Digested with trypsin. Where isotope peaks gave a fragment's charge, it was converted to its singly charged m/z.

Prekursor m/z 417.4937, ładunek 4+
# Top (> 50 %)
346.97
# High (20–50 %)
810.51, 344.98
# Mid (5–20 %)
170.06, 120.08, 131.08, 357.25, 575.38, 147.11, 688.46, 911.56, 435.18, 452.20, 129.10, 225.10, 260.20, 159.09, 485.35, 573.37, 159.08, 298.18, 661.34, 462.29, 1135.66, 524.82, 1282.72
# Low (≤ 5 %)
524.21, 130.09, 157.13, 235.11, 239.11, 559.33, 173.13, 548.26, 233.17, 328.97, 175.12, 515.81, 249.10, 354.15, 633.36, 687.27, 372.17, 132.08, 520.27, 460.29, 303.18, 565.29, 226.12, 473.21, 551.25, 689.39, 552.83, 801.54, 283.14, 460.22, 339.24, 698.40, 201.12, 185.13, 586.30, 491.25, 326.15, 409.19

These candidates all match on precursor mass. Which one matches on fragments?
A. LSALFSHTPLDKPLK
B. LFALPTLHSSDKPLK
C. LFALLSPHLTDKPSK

Option A. b and y ions matched to peaks: 10 for A, 4 for B and 1 for C.

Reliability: 0.99
Ions assigned:
immonium F: 120.08
y1-H2O: 129.10
y1-NH3: 130.09
y1: 147.11
a2: 173.13
b2: 201.12
y2: 260.20
internal-SHT: 326.15
y3-H2O: 339.24
y3: 357.25
internal-FSH: 372.17
internal-FSHT: 473.21
y4: 485.35
y9-H2O²⁺: 515.81
y10-H2O²⁺: 559.33
y12-H2O²⁺: 689.39
y12²⁺: 698.40
y7: 810.51
y8: 911.56
y10: 1135.66
y11: 1282.72